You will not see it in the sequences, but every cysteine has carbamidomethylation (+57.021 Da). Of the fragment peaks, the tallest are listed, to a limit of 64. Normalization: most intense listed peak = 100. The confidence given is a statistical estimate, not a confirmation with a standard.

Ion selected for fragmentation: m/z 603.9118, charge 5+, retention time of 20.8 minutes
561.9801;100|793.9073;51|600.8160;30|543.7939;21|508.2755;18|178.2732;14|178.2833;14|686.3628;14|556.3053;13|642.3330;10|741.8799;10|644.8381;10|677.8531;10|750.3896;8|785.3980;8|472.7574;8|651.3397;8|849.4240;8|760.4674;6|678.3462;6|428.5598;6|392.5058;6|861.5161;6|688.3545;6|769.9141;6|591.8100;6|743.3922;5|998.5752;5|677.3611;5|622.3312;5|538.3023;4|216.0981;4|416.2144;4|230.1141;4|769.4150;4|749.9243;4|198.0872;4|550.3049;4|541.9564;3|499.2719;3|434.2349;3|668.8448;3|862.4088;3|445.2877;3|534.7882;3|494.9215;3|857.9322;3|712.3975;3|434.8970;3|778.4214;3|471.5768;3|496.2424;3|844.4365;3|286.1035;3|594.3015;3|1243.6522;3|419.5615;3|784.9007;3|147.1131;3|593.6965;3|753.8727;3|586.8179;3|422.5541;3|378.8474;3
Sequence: EVHRHTALAANTQSQQNMHTTTLARAK (very strong, 99%)
Elemental formula: C124H207N45O41S
Calculated mass: 3014.5217 Da
Precursor error: +0.3 ppm
Bonds covered: 15 of 26
Stretches of unproven order: E1-A7, N17-M18, T21-L23, A24-A26
Labelled peaks:
561.9801;100 "none"|793.9073;51 "y14^2+"|600.8160;30 "b11^2+"|543.7939;21 "b10^2+"|508.2755;18 "b9^2+"|178.2732;14 "none"|178.2833;14 "none"|686.3628;14 "y12^2+"|556.3053;13 "y10-18^2+"|642.3330;10 "b12-18^2+"|741.8799;10 "y13-17^2+"|644.8381;10 "none"|677.8531;10 "y12-17^2+"|750.3896;8 "y13^2+"|785.3980;8 "y14-17^2+"|472.7574;8 "b8^2+"|651.3397;8 "b12^2+"|849.4240;8 "y15-17^2+"|760.4674;6 "y7"|678.3462;6 "none"|428.5598;6 "none"|392.5058;6 "none"|861.5161;6 "y8"|688.3545;6 "none"|769.9141;6 "none"|591.8100;6 "b11-18^2+"|743.3922;5 "none"|998.5752;5 "y9"|677.3611;5 "y12-18^2+"|622.3312;5 "y11^2+"|538.3023;4 "none"|216.0981;4 "NT internal"|416.2144;4 "b7^2+"|230.1141;4 "TQ internal"|769.4150;4 "none"|749.9243;4 "none"|198.0872;4 "NT-18 internal"|550.3049;4 "none"|541.9564;3 "none"|499.2719;3 "b9-18^2+"|434.2349;3 "none"|668.8448;3 "none"|862.4088;3 "none"|445.2877;3 "y4"|534.7882;3 "b10-18^2+"|494.9215;3 "none"|857.9322;3 "y15^2+"|712.3975;3 "none"|434.8970;3 "none"|778.4214;3 "none"|471.5768;3 "none"|496.2424;3 "none"|844.4365;3 "none"|286.1035;3 "none"|594.3015;3 "none"|1243.6522;3 "y11"|419.5615;3 "none"|784.9007;3 "y14-18^2+"|147.1131;3 "y1"|593.6965;3 "none"|753.8727;3 "none"|586.8179;3 "none"|422.5541;3 "none"|378.8474;3 "none"

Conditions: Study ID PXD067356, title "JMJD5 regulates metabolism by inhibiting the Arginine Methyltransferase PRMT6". Species listed for the study: Homo sapiens and Mus musculus. Sample details: genotype: JMJD5 catalytically dead mutant. Protease used: trypsin. The measurements used Orbitrap Fusion Lumos as the mass spectrometer and HCD for fragmentation.